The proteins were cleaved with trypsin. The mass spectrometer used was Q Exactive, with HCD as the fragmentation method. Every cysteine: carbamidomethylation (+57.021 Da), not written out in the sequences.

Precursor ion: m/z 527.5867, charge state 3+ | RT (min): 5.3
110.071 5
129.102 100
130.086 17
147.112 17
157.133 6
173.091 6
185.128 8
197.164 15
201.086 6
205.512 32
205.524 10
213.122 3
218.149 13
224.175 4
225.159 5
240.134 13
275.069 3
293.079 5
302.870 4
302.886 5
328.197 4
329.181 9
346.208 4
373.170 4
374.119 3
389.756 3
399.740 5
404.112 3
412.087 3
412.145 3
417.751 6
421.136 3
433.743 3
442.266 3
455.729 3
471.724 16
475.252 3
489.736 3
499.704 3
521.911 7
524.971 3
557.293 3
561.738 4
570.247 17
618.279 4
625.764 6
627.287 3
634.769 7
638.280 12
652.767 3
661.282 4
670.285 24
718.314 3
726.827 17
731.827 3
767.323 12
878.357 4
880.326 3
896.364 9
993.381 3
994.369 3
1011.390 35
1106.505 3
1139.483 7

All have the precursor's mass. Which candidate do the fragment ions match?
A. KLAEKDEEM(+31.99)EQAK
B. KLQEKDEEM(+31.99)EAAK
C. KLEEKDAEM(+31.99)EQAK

Answer: A
Series b and y, matched ions: 16 for A, 4 for B and 10 for C.

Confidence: probable
Peak assignments: 129.10: y1-H2O | 130.09: y1-NH3 | 147.11: y1 | 157.13: int. LA-CO | 173.09: int. AE-CO | 185.13: int. LA | 201.09: int. AE | 213.12: b4-NH3^2+ | 218.15: y2 | 224.18: b2-H2O | 225.16: b2-NH3 | 275.07: int. EM(+31.99)-H2O | 293.08: int. EM(+31.99) | 328.20: y3-H2O | 329.18: y3-NH3 | 346.21: y3 | 373.17: int. EKD | 374.12: int. DEE | 421.14: int. M(+31.99)EQ | 442.27: b4 | 475.25: y4 | 521.91: parent-NH3^3+ | 561.74: y9-NH3^2+ | 570.25: y9^2+ | 618.28: b10^2+ | 625.76: y10-H2O^2+ | 634.77: y10^2+ | 638.28: y5 | 661.28: y11-H2O^2+ | 670.29: y11^2+ | 718.31: y12-NH3^2+ | 726.83: y12^2+ | 767.32: y6 | 878.36: y7-H2O | 896.36: y7 | 993.38: y8-H2O | 994.37: y8-NH3 | 1011.39: y8 | 1106.51: b9 | 1139.48: y9